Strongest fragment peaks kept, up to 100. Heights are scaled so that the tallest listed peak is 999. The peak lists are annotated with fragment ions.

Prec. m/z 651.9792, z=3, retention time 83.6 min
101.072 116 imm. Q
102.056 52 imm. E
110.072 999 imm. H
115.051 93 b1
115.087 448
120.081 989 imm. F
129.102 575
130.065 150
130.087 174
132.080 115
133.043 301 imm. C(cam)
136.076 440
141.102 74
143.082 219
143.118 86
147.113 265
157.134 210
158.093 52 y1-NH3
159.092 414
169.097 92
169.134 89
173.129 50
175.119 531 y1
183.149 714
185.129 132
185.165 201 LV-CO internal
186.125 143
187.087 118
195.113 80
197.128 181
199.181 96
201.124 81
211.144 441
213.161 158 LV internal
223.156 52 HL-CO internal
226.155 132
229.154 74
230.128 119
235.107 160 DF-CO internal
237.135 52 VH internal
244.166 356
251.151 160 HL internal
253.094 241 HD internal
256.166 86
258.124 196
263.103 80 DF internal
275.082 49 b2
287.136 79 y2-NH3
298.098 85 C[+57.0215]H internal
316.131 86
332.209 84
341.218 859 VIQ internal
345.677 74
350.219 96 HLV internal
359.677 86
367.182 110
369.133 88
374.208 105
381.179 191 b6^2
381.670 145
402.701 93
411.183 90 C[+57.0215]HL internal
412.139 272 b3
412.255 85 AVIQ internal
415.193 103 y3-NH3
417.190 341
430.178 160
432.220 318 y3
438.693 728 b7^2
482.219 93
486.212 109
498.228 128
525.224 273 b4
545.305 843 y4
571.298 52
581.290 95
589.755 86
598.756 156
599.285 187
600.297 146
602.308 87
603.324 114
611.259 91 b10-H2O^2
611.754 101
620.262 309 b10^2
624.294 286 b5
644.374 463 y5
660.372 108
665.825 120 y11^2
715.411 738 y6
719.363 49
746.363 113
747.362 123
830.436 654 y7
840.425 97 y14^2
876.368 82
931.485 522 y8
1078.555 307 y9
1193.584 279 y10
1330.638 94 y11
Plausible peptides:
#1 [+43.0058]-AC[+57.0215]HLVHDFTDAVIQER - secure, 99%
Modified residues: carbamylation on the N-terminus and carbamidomethylation on C2; Protein's organism: Homo sapiens; Observed mass: 1952.916 Da

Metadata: Sample from Homo sapiens. Conditions of this sample: material: liver tissue; method: LC-MS/MS, Q Exactive HF. Proteins were subjected to digestion with trypsin. Spectra were acquired by HCD fragmentation.